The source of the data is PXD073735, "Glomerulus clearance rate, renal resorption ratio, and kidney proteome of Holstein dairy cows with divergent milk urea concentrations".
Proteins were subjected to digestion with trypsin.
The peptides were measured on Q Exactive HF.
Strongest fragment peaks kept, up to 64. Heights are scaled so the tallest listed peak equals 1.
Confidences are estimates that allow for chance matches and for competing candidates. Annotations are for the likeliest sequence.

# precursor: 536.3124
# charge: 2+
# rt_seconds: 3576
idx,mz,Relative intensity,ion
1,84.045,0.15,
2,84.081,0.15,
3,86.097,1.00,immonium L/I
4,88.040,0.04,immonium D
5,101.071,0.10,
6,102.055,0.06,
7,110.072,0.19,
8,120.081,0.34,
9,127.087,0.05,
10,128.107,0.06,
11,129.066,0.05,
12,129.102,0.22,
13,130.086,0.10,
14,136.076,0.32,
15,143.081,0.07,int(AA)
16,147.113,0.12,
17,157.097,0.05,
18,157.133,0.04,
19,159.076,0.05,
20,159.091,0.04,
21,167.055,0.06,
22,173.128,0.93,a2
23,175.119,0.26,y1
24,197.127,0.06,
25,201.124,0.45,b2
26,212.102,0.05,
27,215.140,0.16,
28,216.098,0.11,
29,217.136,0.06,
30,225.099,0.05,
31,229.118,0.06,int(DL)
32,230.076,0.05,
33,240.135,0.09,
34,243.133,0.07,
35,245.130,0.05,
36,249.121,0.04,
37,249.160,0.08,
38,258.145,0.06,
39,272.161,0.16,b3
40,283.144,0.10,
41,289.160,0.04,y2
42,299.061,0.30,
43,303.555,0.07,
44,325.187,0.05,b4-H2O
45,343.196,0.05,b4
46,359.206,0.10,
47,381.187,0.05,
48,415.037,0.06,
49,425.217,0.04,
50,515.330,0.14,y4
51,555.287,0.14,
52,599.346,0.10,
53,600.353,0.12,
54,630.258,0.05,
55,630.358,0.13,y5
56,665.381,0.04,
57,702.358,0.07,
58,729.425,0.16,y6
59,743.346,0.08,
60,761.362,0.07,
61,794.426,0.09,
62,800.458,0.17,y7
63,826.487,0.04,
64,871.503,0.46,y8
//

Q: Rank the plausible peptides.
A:
1. TVAAVDLLNR | 99%

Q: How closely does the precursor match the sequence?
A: Calculation gives m/z 536.3115, hence an error of +1.7 ppm.

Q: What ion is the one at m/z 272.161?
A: The identity of the m/z 272.161 peak is b3: the first 3 residues (TVA), charge 1+.

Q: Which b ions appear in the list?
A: b2, b3 and b4.

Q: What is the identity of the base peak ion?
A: The peak at m/z 86.097 is immonium L/I: the immonium ion of leucine or isoleucine.